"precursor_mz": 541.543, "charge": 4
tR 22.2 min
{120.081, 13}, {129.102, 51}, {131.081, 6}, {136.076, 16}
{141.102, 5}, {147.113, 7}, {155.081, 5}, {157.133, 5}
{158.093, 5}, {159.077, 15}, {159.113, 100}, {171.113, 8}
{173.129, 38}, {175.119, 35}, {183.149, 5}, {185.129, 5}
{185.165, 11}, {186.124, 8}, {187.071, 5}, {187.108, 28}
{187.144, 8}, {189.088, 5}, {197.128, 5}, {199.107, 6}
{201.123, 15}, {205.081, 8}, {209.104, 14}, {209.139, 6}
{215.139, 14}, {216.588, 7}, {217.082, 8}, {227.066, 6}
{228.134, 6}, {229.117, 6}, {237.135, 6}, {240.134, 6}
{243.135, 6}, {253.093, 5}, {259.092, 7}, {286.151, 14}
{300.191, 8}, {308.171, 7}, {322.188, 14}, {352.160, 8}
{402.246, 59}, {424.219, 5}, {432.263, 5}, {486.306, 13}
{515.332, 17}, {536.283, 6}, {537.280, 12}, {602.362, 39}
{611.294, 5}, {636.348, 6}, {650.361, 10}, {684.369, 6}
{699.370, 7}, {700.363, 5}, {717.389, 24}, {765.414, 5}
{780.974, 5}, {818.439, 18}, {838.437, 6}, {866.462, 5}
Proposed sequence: SVIAHVDHGKSTLTDSLVQR (confidence 90%)
Modifications: none
Chemical formula: C92H155N29O31
Matched intensity: 64%
Cleavages seen: 8 of 19
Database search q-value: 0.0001
Specificity: one end was not made by the enzyme
Peak identities: internal IA-CO = 157.133, y1-NH3 = 158.093, a2 = 159.113, internal SL-CO = 173.129, y1 = 175.119, internal IA = 185.129, internal GK = 186.124, b2 = 187.108, internal TL-CO = 187.144, internal ST = 189.088, internal TL-H2O = 197.128, internal SL = 201.123, internal AH = 209.104, internal HV-CO = 209.139, internal TL = 215.139, internal TD = 217.082, internal VQ = 228.134, internal HV = 237.135, internal DH = 253.093, y2-NH3 = 286.151, b3 = 300.191, internal AHV = 308.171, internal IAH = 322.188, internal HVD = 352.160, y3 = 402.246, y4 = 515.332, y5 = 602.362, y6-NH3 = 700.363, y6 = 717.389, y7 = 818.439

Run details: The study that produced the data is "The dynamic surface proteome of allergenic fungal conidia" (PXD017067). Digestion enzyme: trypsin. Data were collected on Q Exactive.